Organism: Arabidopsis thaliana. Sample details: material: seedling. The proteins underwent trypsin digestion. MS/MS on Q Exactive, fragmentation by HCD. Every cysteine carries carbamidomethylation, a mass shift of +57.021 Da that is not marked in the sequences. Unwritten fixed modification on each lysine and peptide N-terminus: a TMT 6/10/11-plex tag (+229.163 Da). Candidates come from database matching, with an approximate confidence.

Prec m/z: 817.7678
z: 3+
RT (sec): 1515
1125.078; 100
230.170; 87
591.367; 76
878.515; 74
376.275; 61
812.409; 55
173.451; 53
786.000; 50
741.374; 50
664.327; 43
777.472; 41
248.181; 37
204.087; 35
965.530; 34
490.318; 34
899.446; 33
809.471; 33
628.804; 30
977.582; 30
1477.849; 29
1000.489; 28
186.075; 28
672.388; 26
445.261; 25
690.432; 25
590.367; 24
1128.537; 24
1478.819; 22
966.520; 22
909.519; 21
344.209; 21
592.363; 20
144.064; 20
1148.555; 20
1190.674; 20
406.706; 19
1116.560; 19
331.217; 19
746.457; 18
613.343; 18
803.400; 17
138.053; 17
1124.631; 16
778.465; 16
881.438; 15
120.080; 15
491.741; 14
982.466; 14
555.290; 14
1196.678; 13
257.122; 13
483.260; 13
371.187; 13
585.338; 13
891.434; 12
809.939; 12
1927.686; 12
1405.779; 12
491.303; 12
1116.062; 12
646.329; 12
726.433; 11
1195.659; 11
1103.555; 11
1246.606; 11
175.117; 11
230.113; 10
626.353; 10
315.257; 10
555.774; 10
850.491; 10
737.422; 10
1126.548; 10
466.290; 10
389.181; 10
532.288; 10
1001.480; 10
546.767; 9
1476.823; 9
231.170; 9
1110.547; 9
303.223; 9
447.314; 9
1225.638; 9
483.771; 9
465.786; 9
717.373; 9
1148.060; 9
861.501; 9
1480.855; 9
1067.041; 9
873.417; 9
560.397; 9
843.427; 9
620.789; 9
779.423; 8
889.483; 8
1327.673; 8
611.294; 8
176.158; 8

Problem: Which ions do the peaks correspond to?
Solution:
m/z 376.275: y1+
m/z 490.318: y2+
m/z 591.367: y3+
m/z 690.432: y4+
m/z 777.472: y5+
m/z 878.515: y6+
m/z 977.582: y7+
m/z 344.209: b1+
m/z 626.353: b4+
m/z 741.374: b5+
m/z 812.409: b6+
m/z 899.446: b7+
m/z 1000.489: b8+
m/z 1128.537: b9+
m/z 861.501: y6-NH3+
m/z 881.438: b7-H2O+
m/z 982.466: b8-H2O+
m/z 1110.547: b9-H2O+
m/z 120.080: Imm-F
m/z 230.170: cleaved tag

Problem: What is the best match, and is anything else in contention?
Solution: NPNADASTQQAFVTSVTNK - high, 99%

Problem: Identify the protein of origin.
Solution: Inactive GDSL esterase/lipase-like protein 23 (GLL23, Q8W4H8), residues 170 to 188.

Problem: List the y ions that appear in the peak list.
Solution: y1, y2, y3, y4, y5, y6 and y7.

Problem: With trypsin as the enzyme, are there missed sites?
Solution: No.